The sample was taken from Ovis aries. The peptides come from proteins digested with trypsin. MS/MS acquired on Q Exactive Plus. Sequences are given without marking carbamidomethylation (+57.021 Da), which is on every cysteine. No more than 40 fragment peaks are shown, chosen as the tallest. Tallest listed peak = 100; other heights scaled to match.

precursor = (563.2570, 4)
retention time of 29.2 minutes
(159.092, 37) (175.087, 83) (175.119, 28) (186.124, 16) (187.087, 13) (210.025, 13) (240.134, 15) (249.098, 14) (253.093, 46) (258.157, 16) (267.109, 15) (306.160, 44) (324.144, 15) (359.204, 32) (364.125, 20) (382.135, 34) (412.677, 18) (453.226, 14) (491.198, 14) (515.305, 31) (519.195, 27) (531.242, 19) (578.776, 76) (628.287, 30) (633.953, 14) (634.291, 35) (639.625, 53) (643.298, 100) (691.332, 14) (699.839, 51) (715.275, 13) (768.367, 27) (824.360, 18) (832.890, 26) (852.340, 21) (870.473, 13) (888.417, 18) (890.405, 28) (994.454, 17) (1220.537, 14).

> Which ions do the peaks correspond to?
175.119: y1, 359.204: y3, 515.305: y4, 258.157: y4 2+, 453.226: y8 2+, 578.776: y11 2+, 643.298: y12 2+, 699.839: y13 2+, 768.367: y14 2+, 832.890: y15 2+, 890.405: y16 2+, 639.625: y17 3+, 852.340: b6, 888.417: y8-NH3, 634.291: y12-H2O 2+, 691.332: y13-NH3 2+, 306.160: a2, 249.098: int(EH-H2O), 253.093: int(HD), 267.109: int(EH), 324.144: int(WH), 364.125: int(HDE-H2O), 382.135: int(HDE), 519.195: int(HDEH), 159.092: imm W

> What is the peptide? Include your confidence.
FWHDEHIEGGHSSTDRPSR - very high, 99%